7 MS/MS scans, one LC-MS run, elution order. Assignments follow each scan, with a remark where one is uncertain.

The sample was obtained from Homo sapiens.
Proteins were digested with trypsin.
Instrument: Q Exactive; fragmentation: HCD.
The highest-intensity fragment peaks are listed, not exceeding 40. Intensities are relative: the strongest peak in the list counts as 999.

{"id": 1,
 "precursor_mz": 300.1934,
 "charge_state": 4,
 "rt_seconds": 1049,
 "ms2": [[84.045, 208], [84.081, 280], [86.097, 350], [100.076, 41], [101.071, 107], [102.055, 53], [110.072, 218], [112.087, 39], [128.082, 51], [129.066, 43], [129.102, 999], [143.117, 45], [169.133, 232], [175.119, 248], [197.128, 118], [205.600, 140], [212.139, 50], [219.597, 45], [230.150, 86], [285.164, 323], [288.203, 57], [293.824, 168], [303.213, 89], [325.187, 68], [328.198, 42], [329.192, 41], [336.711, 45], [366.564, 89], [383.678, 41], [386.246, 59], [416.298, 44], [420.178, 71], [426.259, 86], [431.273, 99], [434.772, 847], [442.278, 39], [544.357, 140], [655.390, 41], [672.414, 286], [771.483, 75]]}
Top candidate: VTKPVQIQKR selected as M+1 - 0.99
Mods: none | Molecular formula: C53H97N17O14 | Matched intensity: 60% | From protein: RNA-binding protein 28 (RBM28, Q9NW13) | Residues: 261-270 | Precursor neutral mass: 1196.744 Da (M+1 peak) | Order taken from the database: T2-K3
Interpreted peaks:
84.045 → immonium Q-NH3
84.081 → immonium K-NH3
86.097 → immonium L/I
101.071 → immonium Q
112.087 → immonium R-NH3
169.133 → int PV-CO
175.119 → y1
197.128 → int PV
212.139 → int TK-H2O
230.150 → int TK
303.213 → y2
325.187 → int PVQ
328.198 → y5-NH3++
336.711 → y5++
366.564 → y9+++
386.246 → y6++
426.259 → y7-NH3++
431.273 → y3
434.772 → y7++
544.357 → y4
655.390 → y5-NH3
672.414 → y5
771.483 → y6

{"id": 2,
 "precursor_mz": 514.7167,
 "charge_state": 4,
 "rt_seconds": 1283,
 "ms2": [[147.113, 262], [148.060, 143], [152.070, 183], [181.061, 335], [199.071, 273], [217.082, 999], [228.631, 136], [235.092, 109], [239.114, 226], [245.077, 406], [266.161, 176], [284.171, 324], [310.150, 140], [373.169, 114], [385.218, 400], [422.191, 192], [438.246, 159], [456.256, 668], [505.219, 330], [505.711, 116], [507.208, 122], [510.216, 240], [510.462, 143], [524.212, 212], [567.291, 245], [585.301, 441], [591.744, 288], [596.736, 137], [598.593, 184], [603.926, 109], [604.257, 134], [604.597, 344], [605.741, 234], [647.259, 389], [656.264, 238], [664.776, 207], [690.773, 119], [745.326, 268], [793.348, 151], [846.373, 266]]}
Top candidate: DEYERH[+15.9949]NSYTC[+57.0215]EATHK - 0.65
Precursor neutral mass: 2054.838 Da
Interpreted peaks:
147.113 → y1
217.082 → a2
228.631 → y4++
239.114 → int TH
245.077 → b2
266.161 → y2-H2O
284.171 → y2
310.150 → int ATH
373.169 → y6++
385.218 → y3
438.246 → y4-H2O
456.256 → y4
505.219 → y8++
510.216 → precursor-H2O++++
510.462 → precursor-NH3++++
524.212 → b8++
567.291 → y5-H2O
585.301 → y5
596.736 → b9-H2O++
604.597 → y14+++
605.741 → b9++
647.259 → b10-H2O++
656.264 → b10++
745.326 → y6
846.373 → y7

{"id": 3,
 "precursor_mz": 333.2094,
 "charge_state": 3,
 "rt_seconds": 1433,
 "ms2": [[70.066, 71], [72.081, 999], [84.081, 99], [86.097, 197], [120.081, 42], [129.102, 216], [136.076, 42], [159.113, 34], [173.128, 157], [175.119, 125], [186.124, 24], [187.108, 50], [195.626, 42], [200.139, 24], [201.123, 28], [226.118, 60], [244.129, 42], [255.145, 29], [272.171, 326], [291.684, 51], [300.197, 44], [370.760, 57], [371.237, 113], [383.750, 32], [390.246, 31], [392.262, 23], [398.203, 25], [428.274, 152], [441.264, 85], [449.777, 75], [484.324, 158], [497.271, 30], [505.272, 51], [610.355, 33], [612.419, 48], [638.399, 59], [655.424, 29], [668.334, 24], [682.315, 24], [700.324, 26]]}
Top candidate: [+43.0058]-VDKKIVPR - 0.60; alternatively VDKK[+43.0058]IVPR - 0.15; alternatively VDK[+43.0058]KIVPR - 0.10
Precursor neutral mass: 996.606 Da
Interpreted peaks, assuming the first:
70.066 → immonium P
72.081 → immonium V
84.081 → immonium K-NH3
86.097 → immonium L/I
175.119 → y1
186.124 → y3++
244.129 → int DK
255.145 → y2-NH3
272.171 → y2
370.760 → y6++
371.237 → y3
428.274 → y7++
484.324 → y4
497.271 → b4-NH3
610.355 → b5-NH3
612.419 → y5

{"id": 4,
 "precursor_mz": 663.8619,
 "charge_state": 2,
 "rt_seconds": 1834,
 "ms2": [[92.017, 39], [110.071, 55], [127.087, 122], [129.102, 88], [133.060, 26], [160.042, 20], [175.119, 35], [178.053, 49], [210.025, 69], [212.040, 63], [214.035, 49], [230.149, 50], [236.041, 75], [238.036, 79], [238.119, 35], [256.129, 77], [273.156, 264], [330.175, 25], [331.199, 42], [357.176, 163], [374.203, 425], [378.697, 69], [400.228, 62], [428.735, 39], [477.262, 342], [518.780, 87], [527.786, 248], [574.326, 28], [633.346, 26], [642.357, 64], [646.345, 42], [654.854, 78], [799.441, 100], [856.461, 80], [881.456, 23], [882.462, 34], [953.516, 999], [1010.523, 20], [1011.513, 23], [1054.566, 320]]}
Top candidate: TK[+43.0058]TPGPGAQSALR - 0.55; alternatively [+43.0058]-TKTPGPGAQSALR - 0.35
From protein: Small ribosomal subunit protein uS11 (RPS14, P62263) | Residues: 105-117 | Precursor neutral mass: 1325.709 Da
Interpreted peaks, assuming the first:
175.119 → y1
256.129 → b2-NH3
273.156 → b2
357.176 → b3-NH3
374.203 → b3
400.228 → y8++
428.735 → y9++
477.262 → y10++
518.780 → y11-H2O++
527.786 → y11++
574.326 → y5
654.854 → precursor-H2O++
799.441 → y8
856.461 → y9
953.516 → y10
1054.566 → y11

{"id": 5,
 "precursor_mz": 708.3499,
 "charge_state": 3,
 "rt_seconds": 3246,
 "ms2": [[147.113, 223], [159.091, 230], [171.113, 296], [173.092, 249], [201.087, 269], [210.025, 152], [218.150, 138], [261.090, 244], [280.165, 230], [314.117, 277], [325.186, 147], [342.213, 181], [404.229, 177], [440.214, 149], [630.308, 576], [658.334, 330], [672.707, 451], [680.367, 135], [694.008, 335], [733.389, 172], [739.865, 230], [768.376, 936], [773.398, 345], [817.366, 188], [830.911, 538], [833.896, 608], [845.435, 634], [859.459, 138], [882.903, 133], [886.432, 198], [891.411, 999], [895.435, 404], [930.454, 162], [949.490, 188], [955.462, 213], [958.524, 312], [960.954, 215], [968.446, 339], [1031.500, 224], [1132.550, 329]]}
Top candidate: GLK[+43.0058]DMGYGNWISKPQEEK - 0.85
Mods: carbamylation on K3 | Molecular formula: C93H143N25O30S | Matched intensity: 51% | From protein: Double-stranded RNA-specific adenosine deaminase (ADAR, P55265) | Residues: 1202-1219 | Precursor neutral mass: 2122.028 Da | Order taken from the database: G1-L2, G8-W10, S12-K13, P14-E17
Interpreted peaks:
147.113 → y1
159.091 → immonium W
171.113 → b2
325.186 → b3-NH3
342.213 → b3
440.214 → b4-NH3
630.308 → y5
658.334 → y11++
739.865 → y12++
768.376 → y13++
833.896 → y14++
845.435 → y7
882.903 → y15-NH3++
891.411 → y15++
958.524 → y8
968.446 → y16-NH3++

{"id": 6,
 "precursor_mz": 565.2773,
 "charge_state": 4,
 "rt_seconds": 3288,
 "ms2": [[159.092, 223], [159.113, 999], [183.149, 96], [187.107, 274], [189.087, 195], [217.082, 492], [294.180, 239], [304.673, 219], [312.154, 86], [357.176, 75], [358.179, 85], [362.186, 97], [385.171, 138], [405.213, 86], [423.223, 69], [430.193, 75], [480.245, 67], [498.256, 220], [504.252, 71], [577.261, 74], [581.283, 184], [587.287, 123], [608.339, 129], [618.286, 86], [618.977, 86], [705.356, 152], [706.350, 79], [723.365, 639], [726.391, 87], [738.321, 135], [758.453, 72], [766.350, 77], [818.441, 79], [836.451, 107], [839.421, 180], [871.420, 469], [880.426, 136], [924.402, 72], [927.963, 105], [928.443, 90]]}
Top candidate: no confident match
Precursor neutral mass: 2257.080 Da

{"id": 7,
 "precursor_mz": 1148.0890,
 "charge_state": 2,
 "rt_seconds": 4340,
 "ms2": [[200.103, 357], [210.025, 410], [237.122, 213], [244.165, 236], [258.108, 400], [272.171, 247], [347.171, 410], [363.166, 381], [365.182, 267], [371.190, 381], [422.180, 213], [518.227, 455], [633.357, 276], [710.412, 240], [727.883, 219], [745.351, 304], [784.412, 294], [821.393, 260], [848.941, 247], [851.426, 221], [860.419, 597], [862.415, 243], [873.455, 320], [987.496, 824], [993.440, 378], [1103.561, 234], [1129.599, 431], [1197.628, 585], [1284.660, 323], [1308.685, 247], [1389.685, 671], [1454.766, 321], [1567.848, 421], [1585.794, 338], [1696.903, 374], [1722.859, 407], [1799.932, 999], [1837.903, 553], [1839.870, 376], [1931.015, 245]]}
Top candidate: LTEC[+57.0215]QLKNPISGLLEYAQFA - 0.99
Mods: carbamidomethylation on C4 | Molecular formula: C103H163N25O32S | Matched intensity: 40% | From protein: Double-stranded RNA-specific adenosine deaminase (ADAR, P55265) | Residues: 496-515 | Precursor neutral mass: 2294.163 Da | Termini: one end was not made by the enzyme | Order taken from the database: L1-L6, P9-I10, G12-L13, Y16-A17
Interpreted peaks:
237.122 → y2
347.171 → y3-H2O
363.166 → int YAQ
365.182 → y3
727.883 → b13++
745.351 → b6
848.941 → b15++
873.455 → b7
987.496 → b8
1103.561 → b19++
1197.628 → b10
1284.660 → b11
1308.685 → y12
1454.766 → b13
1567.848 → b14
1696.903 → b15
1931.015 → b17